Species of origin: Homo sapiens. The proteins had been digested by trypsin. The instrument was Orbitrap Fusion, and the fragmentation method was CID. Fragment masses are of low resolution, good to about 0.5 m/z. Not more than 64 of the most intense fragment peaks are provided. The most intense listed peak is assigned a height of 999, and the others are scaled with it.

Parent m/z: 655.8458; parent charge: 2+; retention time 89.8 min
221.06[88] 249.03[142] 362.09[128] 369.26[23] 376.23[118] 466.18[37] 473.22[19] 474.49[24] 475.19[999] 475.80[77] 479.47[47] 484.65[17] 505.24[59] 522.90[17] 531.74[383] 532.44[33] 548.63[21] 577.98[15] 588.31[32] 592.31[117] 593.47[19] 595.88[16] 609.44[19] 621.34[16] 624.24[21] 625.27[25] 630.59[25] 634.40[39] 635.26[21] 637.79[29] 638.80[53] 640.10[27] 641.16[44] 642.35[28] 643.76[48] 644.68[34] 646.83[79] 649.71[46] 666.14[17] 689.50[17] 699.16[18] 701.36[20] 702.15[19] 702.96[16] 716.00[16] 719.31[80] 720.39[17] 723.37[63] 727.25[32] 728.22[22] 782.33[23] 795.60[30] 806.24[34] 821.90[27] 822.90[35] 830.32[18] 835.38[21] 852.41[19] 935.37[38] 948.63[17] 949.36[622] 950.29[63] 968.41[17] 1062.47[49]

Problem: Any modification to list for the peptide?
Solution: Yes, record a TMT 6/10/11-plex tag on K9.

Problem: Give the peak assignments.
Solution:
- 376.23: y1 +K[TMT6plex]
- 505.24: y2 +E
- 592.31: y3 +S
- 723.37: y4 +M
- 949.36: y6 +PE
- 475.19: y6++
- 1062.47: y7 +L
- 531.74: y7++
- 249.03: b2 +TF
- 362.09: b3 +L
- 588.31: b5 +PE
- 719.31: b6 +M
- 806.24: b7 +S
- 935.37: b8 +E
- 835.38: y5-NH3
- 701.36: b6-H2O
- 221.06: a2
- 646.83: p-H2O++
- 593.47: y3 iso1
- 720.39: b6 iso1
- 950.29: y6 iso1

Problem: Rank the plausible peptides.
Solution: {"TFLPEMSEK[TMT6plex]": "99%"}

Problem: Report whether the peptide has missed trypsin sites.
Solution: No, none.

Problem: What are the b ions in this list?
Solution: b2, b3, b5, b6, b7 and b8.